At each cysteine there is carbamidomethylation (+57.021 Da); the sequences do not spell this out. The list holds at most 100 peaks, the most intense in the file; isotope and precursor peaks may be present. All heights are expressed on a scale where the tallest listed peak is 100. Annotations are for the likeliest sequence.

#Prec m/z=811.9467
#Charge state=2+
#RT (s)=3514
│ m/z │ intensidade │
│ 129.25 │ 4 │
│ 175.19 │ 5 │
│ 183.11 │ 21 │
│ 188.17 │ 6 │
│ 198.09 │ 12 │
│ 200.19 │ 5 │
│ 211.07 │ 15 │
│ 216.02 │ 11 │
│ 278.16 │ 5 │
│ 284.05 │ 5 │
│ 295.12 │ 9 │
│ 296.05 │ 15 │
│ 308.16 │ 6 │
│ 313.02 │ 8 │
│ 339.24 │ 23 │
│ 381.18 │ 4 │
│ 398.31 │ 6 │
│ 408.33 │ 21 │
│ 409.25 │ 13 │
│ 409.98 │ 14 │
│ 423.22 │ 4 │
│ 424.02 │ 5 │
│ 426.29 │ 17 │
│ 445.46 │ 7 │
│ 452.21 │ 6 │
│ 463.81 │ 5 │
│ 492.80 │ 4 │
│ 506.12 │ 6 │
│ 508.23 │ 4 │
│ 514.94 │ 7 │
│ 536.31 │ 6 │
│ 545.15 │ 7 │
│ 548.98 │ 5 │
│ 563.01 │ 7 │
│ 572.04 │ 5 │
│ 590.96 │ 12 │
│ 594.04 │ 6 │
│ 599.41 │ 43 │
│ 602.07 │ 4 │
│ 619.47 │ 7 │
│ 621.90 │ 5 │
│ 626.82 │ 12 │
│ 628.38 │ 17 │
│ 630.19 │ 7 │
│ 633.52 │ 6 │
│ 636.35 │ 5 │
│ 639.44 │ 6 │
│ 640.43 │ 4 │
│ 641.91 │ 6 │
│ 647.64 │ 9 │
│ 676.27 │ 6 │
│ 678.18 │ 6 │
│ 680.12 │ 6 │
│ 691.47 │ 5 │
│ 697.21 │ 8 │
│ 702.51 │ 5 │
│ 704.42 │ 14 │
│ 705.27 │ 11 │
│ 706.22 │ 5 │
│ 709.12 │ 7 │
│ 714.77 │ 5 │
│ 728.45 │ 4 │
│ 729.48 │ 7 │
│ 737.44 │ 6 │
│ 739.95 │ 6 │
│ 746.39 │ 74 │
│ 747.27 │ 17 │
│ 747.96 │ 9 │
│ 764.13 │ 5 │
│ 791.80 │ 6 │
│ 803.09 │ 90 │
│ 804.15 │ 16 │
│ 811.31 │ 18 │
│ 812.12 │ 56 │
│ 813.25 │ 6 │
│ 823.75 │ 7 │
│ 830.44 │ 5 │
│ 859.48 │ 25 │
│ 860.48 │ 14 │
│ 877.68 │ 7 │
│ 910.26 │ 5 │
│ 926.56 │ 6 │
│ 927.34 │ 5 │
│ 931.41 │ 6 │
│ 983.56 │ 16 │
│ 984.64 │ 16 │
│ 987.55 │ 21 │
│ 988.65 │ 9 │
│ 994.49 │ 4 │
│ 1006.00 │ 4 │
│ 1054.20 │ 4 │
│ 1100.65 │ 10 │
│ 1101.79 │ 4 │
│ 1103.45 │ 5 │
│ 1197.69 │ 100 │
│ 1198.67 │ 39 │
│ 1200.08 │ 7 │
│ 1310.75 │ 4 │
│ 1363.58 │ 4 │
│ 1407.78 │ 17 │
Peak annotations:
  175.19 y1+
  188.17 a2+
  198.09 b2-H2O+
  216.02 b2+
  295.12 b3-H2O+
  296.05 b3-NH3+
  398.31 a4+
  408.33 b4-H2O+
  426.29 b4+
  599.41 y11++
  619.47 b6-NH3+
  636.35 b6+
  704.42 y13++
  728.45 y7-H2O+
  746.39 y7+
  747.27 y7+ 13C
  747.96 y14++
  803.09 precursor-H2O++
  859.48 y8+
  877.68 b8+
  987.55 y9+
  988.65 y9+ 13C
  1100.65 y10+
  1101.79 y10+ 13C
  1197.69 y11+
  1198.67 y11+ 13C
  1310.75 y12+
  1407.78 y13+
Best candidate: QSPLPIQIPSSQATR (confidence 99%)
Chemical formula: C70H119N21O23
Precursor error: +0.0 ppm
Cleavages seen: 9 of 14
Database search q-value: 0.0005
From protein: Leucine-rich repeat-containing protein 7 (LRRC7, Q96NW7)
Residues: 1409-1423
Neutral mass: 1621.879 Da

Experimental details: Material from Homo sapiens was analysed. Experimental condition: strain: HEK293T; material: cells; treatment: biotin; extract: streptavidin pull-down of biotinylated proteins. For digestion, trypsin was used. Spectra were acquired by HCD fragmentation; the instrument was Orbitrap Fusion. Expect fragment mass errors of up to 0.5 m/z.